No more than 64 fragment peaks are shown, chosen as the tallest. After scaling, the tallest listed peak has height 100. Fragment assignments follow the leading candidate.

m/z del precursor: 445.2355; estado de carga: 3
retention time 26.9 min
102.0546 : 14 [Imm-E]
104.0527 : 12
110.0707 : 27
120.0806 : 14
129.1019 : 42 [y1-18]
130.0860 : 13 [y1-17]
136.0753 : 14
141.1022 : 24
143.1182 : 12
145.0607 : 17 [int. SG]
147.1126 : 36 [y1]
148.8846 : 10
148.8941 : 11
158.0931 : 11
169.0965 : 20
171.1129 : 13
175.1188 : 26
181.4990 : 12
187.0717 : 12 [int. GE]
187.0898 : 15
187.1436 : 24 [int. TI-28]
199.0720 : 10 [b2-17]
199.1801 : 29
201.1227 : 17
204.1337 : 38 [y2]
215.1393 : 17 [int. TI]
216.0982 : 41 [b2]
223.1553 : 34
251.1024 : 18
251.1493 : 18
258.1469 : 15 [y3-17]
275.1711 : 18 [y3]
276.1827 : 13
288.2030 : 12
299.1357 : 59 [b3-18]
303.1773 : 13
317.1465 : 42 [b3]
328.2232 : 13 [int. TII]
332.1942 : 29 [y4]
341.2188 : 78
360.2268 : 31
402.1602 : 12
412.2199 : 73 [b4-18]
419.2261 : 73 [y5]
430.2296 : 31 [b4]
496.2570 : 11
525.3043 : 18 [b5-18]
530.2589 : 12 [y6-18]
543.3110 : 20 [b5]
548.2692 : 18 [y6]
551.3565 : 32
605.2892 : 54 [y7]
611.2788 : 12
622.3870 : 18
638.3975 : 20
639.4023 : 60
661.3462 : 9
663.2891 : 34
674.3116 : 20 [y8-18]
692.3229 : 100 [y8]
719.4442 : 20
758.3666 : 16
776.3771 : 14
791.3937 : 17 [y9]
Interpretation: SQTIIVSGESGAGK
Match confidence: 99%
Not ruled out: n/a
PTMs: none
Molecular formula: C55H96N16O22
Monoisotopic mass: 1332.6885 Da
Precursor mass error: -2.9 ppm
Intensity explained: 54%
Backbone bonds with an ion: 12 of 13
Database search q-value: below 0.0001

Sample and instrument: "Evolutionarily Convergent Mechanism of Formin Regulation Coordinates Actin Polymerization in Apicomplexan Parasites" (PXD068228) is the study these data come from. The sample was obtained from Toxoplasma gondii ME49. Experimental condition: strain: ME49; extract: in-gel tryptic digest. The peptides come from proteins digested with trypsin. Instrument of acquisition: Orbitrap Eclipse.